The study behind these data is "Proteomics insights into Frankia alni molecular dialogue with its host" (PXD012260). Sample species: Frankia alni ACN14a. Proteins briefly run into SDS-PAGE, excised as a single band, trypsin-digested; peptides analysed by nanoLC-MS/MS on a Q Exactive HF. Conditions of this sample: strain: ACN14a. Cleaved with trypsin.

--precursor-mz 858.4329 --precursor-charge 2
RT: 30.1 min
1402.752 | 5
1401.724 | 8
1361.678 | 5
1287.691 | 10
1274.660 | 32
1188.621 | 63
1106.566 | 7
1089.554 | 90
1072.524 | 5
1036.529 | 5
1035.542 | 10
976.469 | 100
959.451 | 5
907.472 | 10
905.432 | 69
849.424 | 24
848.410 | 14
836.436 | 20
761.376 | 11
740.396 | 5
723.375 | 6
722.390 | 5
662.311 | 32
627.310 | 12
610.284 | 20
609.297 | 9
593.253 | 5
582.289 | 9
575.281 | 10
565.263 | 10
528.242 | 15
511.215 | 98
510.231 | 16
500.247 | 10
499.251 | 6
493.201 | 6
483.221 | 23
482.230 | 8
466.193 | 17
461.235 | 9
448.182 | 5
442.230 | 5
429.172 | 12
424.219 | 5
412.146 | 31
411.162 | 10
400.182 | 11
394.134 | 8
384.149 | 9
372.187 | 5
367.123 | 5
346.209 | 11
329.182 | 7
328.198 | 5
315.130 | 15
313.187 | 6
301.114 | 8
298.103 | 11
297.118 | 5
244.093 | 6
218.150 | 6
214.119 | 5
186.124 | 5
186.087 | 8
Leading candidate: QGENVVIAGSVSNDQAK (0.99)
PTMs: none | Formula: C70H118N22O28 | Calculated monoisotopic mass: 1714.8486 Da | Precursor error: +1.5 ppm | Explained intensity: 79% | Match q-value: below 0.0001 | Protein match: Anti-oxydant protein, AhpC/TSA family (FRAAL0302, Q0RTW8) | Organism: Frankia alni | Order not fixed by the main ion series: Q1-G2, A16-K17
Fragment matches: b2 (186.087), internal NV-CO (186.124), internal NV (214.119), y2 (218.150), internal EN (244.093), b3-H2O (297.118), b3-NH3 (298.103), internal GEN (301.114), internal NVV (313.187), b3 (315.130), y3-H2O (328.198), y3-NH3 (329.182), y3 (346.209), internal GENV (400.182), b4-H2O (411.162), b4-NH3 (412.146), b4 (429.172), internal ENVV (442.230), y4 (461.235), a5 (500.247), b5-H2O (510.231), b5-NH3 (511.215), b5 (528.242), y5 (575.281), b6-H2O (609.297), b6-NH3 (610.284), b6 (627.310), y6 (662.311), b7-H2O (722.390), b7 (740.396), y7 (761.376), y8 (848.410), prec-H2O++ (849.424), y9 (905.432), y10-NH3 (959.451), y10 (976.469), y11-NH3 (1072.524), y11 (1089.554), y12 (1188.621), y13 (1287.691), y14 (1401.724)